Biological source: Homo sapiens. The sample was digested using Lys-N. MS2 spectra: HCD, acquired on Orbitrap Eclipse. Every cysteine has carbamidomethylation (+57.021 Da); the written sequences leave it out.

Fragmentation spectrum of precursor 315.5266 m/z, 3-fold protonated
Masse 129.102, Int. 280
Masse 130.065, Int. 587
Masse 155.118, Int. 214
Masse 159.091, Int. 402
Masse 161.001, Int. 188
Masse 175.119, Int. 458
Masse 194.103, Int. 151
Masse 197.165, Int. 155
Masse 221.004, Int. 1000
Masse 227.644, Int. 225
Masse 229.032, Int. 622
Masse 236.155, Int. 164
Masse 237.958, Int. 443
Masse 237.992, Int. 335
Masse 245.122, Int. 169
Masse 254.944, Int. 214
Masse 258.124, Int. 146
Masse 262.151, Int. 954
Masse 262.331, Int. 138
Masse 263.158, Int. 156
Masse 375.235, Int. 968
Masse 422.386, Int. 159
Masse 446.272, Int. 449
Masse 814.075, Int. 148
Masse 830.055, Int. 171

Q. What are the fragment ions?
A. y_1 +R (175.119) | y_2 +S (262.151) | y_3 +L (375.235) | y_4 +A (446.272) | y_2-NH3 (245.122) | immonium W (159.091)

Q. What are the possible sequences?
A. KIAWALSR (confidence 99%)

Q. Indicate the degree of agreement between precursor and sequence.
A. The m/z should be 315.5274 in theory, so the error is -2.5 ppm.